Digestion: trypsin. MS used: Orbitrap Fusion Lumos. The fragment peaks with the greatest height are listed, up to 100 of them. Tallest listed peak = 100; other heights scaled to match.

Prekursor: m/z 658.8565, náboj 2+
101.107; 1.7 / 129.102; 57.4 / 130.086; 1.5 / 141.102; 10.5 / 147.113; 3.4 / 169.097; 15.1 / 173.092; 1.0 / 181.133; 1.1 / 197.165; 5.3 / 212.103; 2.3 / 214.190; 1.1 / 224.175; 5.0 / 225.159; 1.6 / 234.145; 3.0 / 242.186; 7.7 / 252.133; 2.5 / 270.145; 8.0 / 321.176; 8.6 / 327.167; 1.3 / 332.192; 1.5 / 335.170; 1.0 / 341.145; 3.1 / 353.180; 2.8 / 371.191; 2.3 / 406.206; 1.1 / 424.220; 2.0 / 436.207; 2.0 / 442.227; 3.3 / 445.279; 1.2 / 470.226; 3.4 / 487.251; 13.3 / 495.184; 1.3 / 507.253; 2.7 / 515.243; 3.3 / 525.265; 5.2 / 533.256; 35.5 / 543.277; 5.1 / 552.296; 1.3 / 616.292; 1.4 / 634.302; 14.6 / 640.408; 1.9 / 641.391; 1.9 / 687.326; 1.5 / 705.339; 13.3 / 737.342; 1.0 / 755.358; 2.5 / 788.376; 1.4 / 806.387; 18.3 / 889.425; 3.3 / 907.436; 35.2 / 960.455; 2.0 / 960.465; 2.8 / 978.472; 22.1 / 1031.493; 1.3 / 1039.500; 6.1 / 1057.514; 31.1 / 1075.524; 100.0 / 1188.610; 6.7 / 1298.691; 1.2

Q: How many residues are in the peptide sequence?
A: The peptide is 13 residues long.

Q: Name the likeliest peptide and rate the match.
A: KLPATTATPDSSK (confident)

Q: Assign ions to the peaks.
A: y(11) at 1075.52, y(1)-H2O at 129.10, y(5) at 533.26, y(9) at 907.44, y(11)-H2O at 1057.51, y(10) at 978.47, y(8) at 806.39, int(PA) at 169.10, y(6) at 634.30, y(7) at 705.34, int(PA-CO) at 141.10, y(3) at 321.18, int(PAT) at 270.15, b(2) at 242.19, y(12) at 1188.61, int(PATTAT) at 543.28, b(2)-H2O at 224.18, y(1) at 147.11, int(PATTA) at 442.23, y(5)-H2O at 515.24, y(9)-H2O at 889.43, y(2) at 234.15, y(10)-H2O at 960.47, int(PAT-H2O) at 252.13, int(PATT) at 371.19, y(4) at 436.21, a(1) at 101.11, b(2)-NH3 at 225.16, y(7)-H2O at 687.33, y(1)-NH3 at 130.09, y(6)-H2O at 616.29, y(8)-H2O at 788.38, a(2) at 214.19, int(AT) at 173.09

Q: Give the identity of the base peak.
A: The ion y(11) gives the peak at m/z 1075.524; it corresponds to the last 11 residues (PATTATPDSSK), charge 1+.